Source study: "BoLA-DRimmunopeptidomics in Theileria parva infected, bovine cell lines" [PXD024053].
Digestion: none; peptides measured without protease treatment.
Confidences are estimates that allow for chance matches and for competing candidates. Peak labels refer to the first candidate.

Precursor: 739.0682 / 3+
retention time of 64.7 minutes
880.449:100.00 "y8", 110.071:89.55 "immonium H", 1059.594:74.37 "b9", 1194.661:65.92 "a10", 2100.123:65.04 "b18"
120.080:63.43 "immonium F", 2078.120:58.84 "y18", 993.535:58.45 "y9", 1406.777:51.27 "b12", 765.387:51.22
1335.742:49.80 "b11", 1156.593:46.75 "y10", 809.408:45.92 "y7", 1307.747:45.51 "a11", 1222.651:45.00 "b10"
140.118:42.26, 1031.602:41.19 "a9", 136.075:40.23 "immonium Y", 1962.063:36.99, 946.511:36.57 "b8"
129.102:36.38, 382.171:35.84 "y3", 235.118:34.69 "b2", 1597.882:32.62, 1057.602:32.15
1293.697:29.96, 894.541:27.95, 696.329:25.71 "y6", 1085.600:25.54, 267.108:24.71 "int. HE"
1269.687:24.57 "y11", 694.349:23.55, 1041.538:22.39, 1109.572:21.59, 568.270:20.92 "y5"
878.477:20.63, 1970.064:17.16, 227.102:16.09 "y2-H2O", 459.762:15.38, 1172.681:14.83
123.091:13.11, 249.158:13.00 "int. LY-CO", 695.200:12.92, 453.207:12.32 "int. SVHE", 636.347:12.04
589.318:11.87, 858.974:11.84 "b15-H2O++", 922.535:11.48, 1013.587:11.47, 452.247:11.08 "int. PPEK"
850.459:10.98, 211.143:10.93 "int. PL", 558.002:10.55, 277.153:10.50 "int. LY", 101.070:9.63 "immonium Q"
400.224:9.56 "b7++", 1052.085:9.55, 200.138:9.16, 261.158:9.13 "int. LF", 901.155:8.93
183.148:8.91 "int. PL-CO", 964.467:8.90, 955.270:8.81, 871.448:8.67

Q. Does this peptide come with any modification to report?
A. No.

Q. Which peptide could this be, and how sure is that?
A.
1. HPPEKPLFLYLALQSVHEP (0.99)

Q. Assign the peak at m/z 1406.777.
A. The peak at m/z 1406.777 comes from b12, that is, the first 12 residues (HPPEKPLFLYLA), charge 1+.

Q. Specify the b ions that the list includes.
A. b2, b7, b8, b9, b10, b11, b12 and b18.

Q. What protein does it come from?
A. ARSB protein (ARSB, A6QLZ3), residues 226 to 244.

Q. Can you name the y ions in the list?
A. y3, y5, y6, y7, y8, y9, y10, y11 and y18.